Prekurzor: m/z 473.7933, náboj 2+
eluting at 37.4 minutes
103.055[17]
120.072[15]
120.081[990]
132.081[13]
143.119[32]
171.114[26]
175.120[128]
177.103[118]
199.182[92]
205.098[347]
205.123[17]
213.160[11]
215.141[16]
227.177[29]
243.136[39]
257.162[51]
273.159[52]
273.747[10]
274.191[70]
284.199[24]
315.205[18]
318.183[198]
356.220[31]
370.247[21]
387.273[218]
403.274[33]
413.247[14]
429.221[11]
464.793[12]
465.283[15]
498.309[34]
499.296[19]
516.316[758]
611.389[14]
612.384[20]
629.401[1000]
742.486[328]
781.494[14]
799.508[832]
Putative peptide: FGLLEIVR, 0.99
Molecular formula: C45H75N11O11
Theoretical neutral mass: 945.5648 Da
Error: +7.7 ppm
Explained intensity: 96%
Protein: Ribonuclease G (C3Y92_07700, A0A4P6I5T2)
Location: 393-400
Measured neutral mass: 945.572 Da
Residues the ladder does not order: none
Fragment annotation: imm(F) at 120.08, GL-CO internal at 143.12, GL internal at 171.11, y1+ at 175.12, a2+ at 177.10, LL-CO internal at 199.18, b2+ at 205.10, IV internal at 213.16, LE-CO internal at 215.14, LL internal at 227.18, LE internal at 243.14, y2-NH3+ at 257.16, y2+ at 274.19, GLL internal at 284.20, y5++ at 315.21, b3+ at 318.18, LLE internal at 356.22, y3-NH3+ at 370.25, y3+ at 387.27, parent-NH3++ at 465.28, y4-H2O+ at 498.31, y4+ at 516.32, y5-H2O+ at 611.39, y5+ at 629.40, y6+ at 742.49, y7-H2O+ at 781.49, y7+ at 799.51

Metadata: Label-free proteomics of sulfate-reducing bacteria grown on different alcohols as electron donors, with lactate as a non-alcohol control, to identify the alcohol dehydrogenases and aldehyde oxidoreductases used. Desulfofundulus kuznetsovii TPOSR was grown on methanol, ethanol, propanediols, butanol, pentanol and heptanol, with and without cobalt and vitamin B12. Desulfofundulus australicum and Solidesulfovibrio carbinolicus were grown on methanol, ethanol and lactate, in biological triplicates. Conditions of this sample: material: cells; genotype: wild type; treatment: electron donor: methanol; dose: 20 mM; medium: sulfate basal medium with cobalt and vitamin B12; time: mid-exponential phase. enzyme=trypsin. The instrument was Orbitrap Exploris 480, and the fragmentation method was HCD.